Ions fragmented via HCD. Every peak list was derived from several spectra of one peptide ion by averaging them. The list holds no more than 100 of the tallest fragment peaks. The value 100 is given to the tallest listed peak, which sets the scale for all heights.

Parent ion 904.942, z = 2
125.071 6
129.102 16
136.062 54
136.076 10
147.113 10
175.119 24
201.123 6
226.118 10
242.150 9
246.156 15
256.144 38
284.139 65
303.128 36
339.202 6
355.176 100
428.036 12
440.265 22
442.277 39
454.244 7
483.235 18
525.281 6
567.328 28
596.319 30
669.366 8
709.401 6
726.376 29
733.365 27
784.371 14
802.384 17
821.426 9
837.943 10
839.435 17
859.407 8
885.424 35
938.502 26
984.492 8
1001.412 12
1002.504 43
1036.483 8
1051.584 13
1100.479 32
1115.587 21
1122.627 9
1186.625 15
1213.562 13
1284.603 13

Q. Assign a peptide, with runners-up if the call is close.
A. AGIPWAIVTS[+79.9663]GSM[+15.9949]PVAR - 0.90; AGIPWAIVT[+79.9663]SGSM[+15.9949]PVAR - 0.05

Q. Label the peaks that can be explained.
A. 355.176 [internal PWA], 1002.504 [y10-H3PO4], 442.277 [y4], 1100.479 [y10], 596.319 [b6], 567.328 [internal PWAIV], 733.365 [y7], 175.119 [y1], 1115.587 [y11-H3PO4], 802.384 [y8-H3PO4], 1186.625 [y12-H3PO4], 246.156 [y2], 784.371 [y14++], 1213.562 [y11], 1284.603 [y12], 1001.412 [y9], 242.150 [b3], 1036.483 [y10-CH4SO], 669.366 [y7-CH4SO], 454.244 [internal GIPW], 709.401 [b7], 339.202 [b4], 525.281 [b5]

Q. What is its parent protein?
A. Hexitol phosphatase A (hxpA, P77625), residues 98 to 114.